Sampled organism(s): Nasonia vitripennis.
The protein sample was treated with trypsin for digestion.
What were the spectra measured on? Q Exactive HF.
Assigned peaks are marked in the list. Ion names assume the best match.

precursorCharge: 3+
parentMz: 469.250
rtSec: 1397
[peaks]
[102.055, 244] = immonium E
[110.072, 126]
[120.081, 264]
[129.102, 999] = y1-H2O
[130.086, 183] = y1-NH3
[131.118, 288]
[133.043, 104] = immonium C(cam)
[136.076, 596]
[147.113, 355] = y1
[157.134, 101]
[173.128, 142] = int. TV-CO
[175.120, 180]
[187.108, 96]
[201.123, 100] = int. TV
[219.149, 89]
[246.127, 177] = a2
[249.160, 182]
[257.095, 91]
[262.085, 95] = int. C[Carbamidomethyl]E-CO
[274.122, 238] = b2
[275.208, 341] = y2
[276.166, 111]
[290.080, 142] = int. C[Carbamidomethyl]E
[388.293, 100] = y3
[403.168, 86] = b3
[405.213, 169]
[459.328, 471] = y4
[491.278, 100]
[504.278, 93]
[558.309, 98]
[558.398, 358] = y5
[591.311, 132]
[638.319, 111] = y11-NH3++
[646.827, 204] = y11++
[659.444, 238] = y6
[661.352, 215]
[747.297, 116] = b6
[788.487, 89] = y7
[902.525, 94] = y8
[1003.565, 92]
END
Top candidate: LC[Carbamidomethyl]ETNETVAIKK (99%)
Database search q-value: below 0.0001
Protein match: Protein kinase domain-containing protein (100117808, A0A7M7M2H8)
Location: 113-124
Organism: Nasonia vitripennis
Precursor neutral mass: 1404.728 Da